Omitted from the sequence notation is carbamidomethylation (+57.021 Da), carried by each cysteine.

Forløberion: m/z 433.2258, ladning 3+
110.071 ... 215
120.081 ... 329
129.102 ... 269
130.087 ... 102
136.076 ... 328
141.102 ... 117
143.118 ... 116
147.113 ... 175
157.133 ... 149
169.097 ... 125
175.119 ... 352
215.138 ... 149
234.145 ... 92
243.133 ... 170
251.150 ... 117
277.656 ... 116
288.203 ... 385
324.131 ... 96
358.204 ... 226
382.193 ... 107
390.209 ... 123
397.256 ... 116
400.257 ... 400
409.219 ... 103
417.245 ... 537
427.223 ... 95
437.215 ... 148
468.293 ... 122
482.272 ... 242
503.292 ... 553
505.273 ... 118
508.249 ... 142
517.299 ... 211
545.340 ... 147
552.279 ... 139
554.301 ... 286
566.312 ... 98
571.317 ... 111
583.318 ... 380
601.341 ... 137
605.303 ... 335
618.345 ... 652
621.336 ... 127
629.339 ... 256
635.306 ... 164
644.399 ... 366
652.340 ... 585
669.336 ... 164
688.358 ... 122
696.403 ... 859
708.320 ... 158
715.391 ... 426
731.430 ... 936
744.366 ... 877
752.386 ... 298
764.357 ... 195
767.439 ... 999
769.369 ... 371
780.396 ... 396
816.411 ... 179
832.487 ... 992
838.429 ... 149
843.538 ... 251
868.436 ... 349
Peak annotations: imm. H = 110.071 | imm. F = 120.081 | y1 = 175.119 | y4 2+ = 277.656 | y2 = 288.203 | y3 = 417.245 | p-H2O 3+ = 427.223 | b4 = 482.272 | y4 = 554.301 | a5 = 601.341 | b5 = 629.339 | y5 = 669.336 | b6 = 744.366
Best match: DRPLFDHELR (confidence 0.99)
Chemical formula: C57H88N18O17
Theoretical neutral mass: 1296.6575 Da
Precursor error: -1.5 ppm
Cleavages seen: 6 of 9
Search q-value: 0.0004
Neutral mass: 1296.656 Da
Order taken from the database: D1-L4

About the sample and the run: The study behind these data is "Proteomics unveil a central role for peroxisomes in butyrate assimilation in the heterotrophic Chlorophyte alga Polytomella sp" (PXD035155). Source species: Polytomella sp. SAG 198.80. The sample: strain: SAG 198.80; material: cells; medium: HAP medium with acetate (1 gC/L); time: exponential growth phase. The digesting enzyme was trypsin. Spectrometer: Q Exactive HF.